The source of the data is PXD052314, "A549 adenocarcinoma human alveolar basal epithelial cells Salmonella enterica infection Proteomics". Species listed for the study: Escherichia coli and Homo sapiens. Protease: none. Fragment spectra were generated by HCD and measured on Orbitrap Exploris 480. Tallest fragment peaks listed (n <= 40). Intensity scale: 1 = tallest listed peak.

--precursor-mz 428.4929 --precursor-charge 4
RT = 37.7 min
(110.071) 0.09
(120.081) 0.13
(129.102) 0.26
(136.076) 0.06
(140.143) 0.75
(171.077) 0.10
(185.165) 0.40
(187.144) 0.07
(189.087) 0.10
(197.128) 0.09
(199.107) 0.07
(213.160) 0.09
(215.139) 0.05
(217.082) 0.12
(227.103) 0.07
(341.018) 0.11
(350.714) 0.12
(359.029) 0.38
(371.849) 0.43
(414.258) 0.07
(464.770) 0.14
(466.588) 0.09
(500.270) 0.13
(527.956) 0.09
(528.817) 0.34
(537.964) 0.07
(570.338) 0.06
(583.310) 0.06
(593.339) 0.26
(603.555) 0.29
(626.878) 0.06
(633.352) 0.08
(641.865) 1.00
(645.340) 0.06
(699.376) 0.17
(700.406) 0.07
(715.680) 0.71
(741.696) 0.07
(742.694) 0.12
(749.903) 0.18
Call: VITDPEKLDQIRQR 0.99
Mods: none
Calculated monoisotopic mass: 1709.9424 Da
Intensity explained: 49%
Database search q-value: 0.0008
From protein: T-complex protein 1 subunit alpha (TCP1, P17987)
Protein's organism: Homo sapiens
Order not fixed by the main ion series: L8-D9, Q10-R14
Peaks accounted for: y10++ at 641.865, a2 at 185.165, y8++ at 528.817, y9++ at 593.339, y12++ at 749.903, y11++ at 699.376, y7++ at 464.770, y12+++ at 500.270, int TD at 217.082, y5++ at 350.714, int TD-CO at 189.087, b2 at 213.160, int IT-H2O at 197.128, y11+++ at 466.588, y10-NH3++ at 633.352, y13+++ at 537.964, int IT-CO at 187.144, int PE-CO at 199.107, int PE at 227.103, int PEKLD at 583.310, int IT at 215.139